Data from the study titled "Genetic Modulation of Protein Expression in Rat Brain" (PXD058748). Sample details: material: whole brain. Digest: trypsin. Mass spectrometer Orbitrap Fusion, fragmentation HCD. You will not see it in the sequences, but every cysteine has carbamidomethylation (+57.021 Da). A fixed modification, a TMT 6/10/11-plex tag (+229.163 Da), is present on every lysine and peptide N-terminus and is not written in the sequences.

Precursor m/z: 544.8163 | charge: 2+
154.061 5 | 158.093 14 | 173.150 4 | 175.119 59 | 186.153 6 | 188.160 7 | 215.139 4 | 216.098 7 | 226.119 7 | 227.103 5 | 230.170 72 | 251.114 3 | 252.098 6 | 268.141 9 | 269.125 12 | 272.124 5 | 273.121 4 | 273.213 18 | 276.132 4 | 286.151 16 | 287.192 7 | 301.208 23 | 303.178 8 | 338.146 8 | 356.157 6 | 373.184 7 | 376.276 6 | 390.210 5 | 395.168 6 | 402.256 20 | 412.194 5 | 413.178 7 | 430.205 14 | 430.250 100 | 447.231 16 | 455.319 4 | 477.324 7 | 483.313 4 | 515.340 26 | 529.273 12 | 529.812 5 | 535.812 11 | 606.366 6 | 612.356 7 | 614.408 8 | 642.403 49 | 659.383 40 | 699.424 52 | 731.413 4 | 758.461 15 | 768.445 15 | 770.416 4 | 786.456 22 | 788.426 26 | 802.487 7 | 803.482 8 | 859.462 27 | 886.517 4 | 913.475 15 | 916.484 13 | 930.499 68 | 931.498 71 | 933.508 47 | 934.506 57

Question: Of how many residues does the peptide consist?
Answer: 8 residues in total.

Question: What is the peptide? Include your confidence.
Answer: AEIVGSQR, probability 99%

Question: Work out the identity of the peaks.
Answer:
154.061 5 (unassigned) | 158.093 14 (y1-NH3) | 173.150 4 (unassigned) | 175.119 59 (y1) | 186.153 6 (unassigned) | 188.160 7 (unassigned) | 215.139 4 (unassigned) | 216.098 7 (internal-SQ) | 226.119 7 (unassigned) | 227.103 5 (unassigned) | 230.170 72 (whole tag) | 251.114 3 (unassigned) | 252.098 6 (unassigned) | 268.141 9 (unassigned) | 269.125 12 (unassigned) | 272.124 5 (unassigned) | 273.121 4 (internal-GSQ) | 273.213 18 (a1) | 276.132 4 (unassigned) | 286.151 16 (y2-NH3) | 287.192 7 (unassigned) | 301.208 23 (b1) | 303.178 8 (y2) | 338.146 8 (unassigned) | 356.157 6 (unassigned) | 373.184 7 (y3-NH3) | 376.276 6 (unassigned) | 390.210 5 (y3) | 395.168 6 (unassigned) | 402.256 20 (a2) | 412.194 5 (unassigned) | 413.178 7 (unassigned) | 430.205 14 (y4-NH3) | 430.250 100 (b2) | 447.231 16 (y4) | 455.319 4 (unassigned) | 477.324 7 (unassigned) | 483.313 4 (unassigned) | 515.340 26 (a3) | 529.273 12 (y5-NH3) | 529.812 5 (unassigned) | 535.812 11 (p-H2O 2+) | 606.366 6 (unassigned) | 612.356 7 (unassigned) | 614.408 8 (a4) | 642.403 49 (b4) | 659.383 40 (y6) | 699.424 52 (b5) | 731.413 4 (unassigned) | 758.461 15 (a6) | 768.445 15 (b6-H2O) | 770.416 4 (y7-H2O) | 786.456 22 (b6) | 788.426 26 (y7) | 802.487 7 (unassigned) | 803.482 8 (unassigned) | 859.462 27 (unassigned) | 886.517 4 (unassigned) | 913.475 15 (unassigned) | 916.484 13 (unassigned) | 930.499 68 (unassigned) | 931.498 71 (unassigned) | 933.508 47 (unassigned) | 934.506 57 (unassigned)